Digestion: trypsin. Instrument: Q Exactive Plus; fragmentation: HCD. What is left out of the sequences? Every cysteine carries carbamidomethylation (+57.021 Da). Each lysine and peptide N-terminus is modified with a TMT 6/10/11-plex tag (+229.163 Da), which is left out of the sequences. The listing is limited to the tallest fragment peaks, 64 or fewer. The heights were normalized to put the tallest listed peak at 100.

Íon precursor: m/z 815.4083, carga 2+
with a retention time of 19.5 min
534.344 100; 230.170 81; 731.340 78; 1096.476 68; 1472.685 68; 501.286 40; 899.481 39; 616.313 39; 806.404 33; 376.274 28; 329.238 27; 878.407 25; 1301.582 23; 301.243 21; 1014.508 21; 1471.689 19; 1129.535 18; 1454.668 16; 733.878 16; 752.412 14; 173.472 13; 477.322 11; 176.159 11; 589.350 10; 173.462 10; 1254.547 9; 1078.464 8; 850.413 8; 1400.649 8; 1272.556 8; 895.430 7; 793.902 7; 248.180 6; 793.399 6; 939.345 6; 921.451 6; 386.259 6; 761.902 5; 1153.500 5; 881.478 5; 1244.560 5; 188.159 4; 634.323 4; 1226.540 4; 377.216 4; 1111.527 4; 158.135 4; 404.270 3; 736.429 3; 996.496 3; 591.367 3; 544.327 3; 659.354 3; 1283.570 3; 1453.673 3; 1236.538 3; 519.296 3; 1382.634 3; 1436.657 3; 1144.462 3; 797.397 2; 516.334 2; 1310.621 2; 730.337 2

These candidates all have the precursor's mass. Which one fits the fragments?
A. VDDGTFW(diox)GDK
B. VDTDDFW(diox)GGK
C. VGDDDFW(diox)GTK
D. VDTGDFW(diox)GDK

Answer C: VGDDDFW(diox)GTK.

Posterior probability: 0.90
Marked peaks:
- 534.344: y3
- 230.170: intact tag
- 731.340: b5
- 1096.476: b7
- 501.286: b3
- 899.481: y5
- 616.313: b4
- 806.404: p-H2O^2
- 376.274: y1
- 329.238: b1
- 878.407: b6
- 1301.582: y9
- 301.243: a1
- 1014.508: y6
- 1129.535: y7
- 752.412: y4
- 477.322: y2
- 1254.547: b9
- 1078.464: b7-H2O
- 850.413: a6
- 386.259: b2
- 1153.500: b8
- 881.478: y5-H2O
- 1244.560: y8
- 1226.540: y8-H2O
- 1111.527: y7-H2O
- 996.496: y6-H2O
- 1283.570: y9-H2O
- 1236.538: b9-H2O
- 516.334: y3-H2O